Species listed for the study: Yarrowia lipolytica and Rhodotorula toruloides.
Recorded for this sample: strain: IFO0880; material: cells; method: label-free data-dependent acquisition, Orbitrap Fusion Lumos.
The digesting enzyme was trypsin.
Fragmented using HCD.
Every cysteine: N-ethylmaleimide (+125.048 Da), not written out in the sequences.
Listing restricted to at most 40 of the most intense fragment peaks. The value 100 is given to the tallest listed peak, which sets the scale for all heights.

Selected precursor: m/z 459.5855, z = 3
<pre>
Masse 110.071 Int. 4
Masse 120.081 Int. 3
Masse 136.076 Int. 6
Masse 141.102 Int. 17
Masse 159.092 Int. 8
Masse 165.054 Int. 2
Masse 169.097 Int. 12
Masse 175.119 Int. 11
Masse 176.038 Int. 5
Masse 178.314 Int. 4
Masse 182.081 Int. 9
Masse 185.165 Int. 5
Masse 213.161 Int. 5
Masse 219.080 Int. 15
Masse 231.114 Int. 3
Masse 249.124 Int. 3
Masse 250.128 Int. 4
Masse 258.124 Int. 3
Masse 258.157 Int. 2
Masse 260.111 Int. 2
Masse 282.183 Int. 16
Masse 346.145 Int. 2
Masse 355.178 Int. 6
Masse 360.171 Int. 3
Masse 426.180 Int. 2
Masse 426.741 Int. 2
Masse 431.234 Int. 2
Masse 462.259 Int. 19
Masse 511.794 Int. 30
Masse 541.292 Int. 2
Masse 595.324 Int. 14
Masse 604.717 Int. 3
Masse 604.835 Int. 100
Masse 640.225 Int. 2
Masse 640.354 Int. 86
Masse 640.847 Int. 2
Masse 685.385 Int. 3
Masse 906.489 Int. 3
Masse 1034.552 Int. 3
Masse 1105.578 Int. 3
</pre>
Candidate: PAWVATRPPPER
P(correct): 99%
PTMs: none
Elemental formula: C63H97N19O16
Monoisotopic mass: 1375.7361 Da
Precursor mass error: -1.0 ppm
Share of listed intensity explained: 74%
Order not fixed by the main ion series: T6-R7, P8-E11
Assigned peaks: 141.102 a2, 159.092 imm W, 169.097 b2, 175.119 y1, 258.124 internal-AW, 258.157 internal-TR, 355.178 b3, 426.741 y7 2+, 462.259 y8 2+, 511.794 y9 2+, 595.324 y5, 604.835 y10 2+, 640.354 y11 2+, 906.489 y8-NH3